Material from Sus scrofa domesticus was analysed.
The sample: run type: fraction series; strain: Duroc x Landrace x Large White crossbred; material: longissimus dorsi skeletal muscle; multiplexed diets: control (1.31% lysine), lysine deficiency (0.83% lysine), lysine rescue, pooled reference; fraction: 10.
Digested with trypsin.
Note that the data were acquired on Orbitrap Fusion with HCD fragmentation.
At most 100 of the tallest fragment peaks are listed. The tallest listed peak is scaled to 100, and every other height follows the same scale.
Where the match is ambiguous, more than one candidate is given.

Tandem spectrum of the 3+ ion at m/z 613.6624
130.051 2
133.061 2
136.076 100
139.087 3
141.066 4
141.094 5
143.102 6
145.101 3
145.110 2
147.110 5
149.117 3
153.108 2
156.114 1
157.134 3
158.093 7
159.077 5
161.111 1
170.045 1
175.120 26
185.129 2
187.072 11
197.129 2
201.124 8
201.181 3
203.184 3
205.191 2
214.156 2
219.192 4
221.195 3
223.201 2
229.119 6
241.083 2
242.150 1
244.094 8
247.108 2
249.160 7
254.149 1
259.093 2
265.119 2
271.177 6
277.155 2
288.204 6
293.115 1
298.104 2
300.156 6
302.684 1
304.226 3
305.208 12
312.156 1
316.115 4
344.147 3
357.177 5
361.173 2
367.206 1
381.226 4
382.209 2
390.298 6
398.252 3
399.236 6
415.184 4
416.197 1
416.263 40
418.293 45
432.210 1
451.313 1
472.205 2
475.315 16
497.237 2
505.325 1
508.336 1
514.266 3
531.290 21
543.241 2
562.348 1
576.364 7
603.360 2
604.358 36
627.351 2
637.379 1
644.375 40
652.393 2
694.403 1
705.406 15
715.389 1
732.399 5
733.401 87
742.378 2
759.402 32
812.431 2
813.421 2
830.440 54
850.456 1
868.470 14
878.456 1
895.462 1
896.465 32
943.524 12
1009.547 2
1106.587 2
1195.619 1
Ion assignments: Y immonium (136.076) | b4 (733.401) | y7 (830.440) | b1 (418.293) | y3 (416.263) | y5 (644.375) | b3 (604.358) | b5 (896.465) | y6 (759.402) | y1 (175.120) | y4 (531.290) | b2 (475.315) | a4 (705.406) | a5 (868.470) | y8 (943.524) | internal GE (187.072) | internal DQ (244.094) | internal DL-CO (201.124) | internal YI-CO (249.160) | a3 (576.364) | y1-NH3 (158.093) | y2 (288.204) | internal DL (229.119) | y2-NH3 (271.177) | internal IAD (300.156) | y3-NH3 (399.236) | internal LDQ (357.177) | internal GE-CO (159.077) | internal ADLD (415.184) | internal GEE (316.115) | y3-H2O (398.252) | internal DLD (344.147) | y4-NH3 (514.266) | internal IA-CO (157.134) | internal GEE-H2O (298.104) | internal EY-CO (265.119) | b6 (1009.547) | y6-NH3 (742.378) | y9 (1106.587) | internal IA (185.129) | internal DLDQ (472.205) | y7-H2O (812.431) | internal EE-H2O (241.083) | y5-NH3 (627.351) | internal EE (259.093) | internal QL-CO (214.156) | internal YI (277.155) | b4-H2O (715.389) | b5-H2O (878.456) | b8 (1195.619) | internal EY (293.115) | internal QL (242.150)
Proposed peptide: (itraq8)-IGEEYIADLDQLR, very high
Mods: an iTRAQ 8-plex tag on the N-terminus
Elemental formula: C74[13C]7H131N20[15N]O27
Theoretical neutral mass: 1837.9728 Da
Explained intensity: 86%
Bonds covered: 12 of 12
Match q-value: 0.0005
Residues whose order the peaks leave open: none